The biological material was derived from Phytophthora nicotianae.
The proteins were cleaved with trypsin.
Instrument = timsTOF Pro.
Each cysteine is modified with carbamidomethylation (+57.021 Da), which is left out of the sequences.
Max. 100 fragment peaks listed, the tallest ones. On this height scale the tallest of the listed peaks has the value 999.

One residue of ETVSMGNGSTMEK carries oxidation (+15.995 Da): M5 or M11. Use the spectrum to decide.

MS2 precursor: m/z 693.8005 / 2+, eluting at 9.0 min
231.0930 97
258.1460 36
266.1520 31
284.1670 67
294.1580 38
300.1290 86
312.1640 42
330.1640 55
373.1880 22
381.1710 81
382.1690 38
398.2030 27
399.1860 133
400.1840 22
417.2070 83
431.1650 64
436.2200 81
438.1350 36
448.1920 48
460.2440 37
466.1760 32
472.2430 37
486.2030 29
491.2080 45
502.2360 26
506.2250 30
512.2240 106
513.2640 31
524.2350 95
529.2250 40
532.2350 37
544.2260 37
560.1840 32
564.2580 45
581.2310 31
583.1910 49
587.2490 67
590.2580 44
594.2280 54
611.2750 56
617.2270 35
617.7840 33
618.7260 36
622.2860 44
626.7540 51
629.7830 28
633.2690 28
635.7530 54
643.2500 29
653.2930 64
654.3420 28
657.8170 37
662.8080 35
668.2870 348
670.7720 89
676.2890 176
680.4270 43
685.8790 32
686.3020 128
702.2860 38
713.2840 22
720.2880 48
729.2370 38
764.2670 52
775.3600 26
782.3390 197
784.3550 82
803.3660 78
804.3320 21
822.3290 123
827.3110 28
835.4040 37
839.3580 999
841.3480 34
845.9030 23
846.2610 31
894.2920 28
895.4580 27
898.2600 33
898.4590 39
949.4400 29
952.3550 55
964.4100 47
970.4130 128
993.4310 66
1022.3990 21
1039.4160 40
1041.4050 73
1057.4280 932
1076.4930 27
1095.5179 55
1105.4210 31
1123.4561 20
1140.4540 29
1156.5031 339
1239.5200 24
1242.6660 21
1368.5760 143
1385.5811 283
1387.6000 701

What is seen for y6 at 668.2870, y7 at 782.3390 and y8 at 839.3580 fits M11 and does not fit M5. The site turns out to be M11: ETVSMGNGSTM[Oxidation]EK.

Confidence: 99%
Peaks accounted for:
839.3580: y8
1057.4280: y10
668.2870: y6
1156.5031: y11
782.3390: y7
399.1860: b4-H2O
970.4130: y9
822.3290: y8-NH3
231.0930: b2
524.2350: y4
587.2490: b6-H2O
993.4310: y10-CH4SO
611.2750: y5
330.1640: b3
964.4100: b10
529.2250: y10^2
1039.4160: y10-H2O
702.2860: b7-NH3
460.2440: y4-CH4SO
258.1460: y2-H2O
506.2250: y4-H2O
775.3600: y8-CH4SO
1239.5200: y12-H2O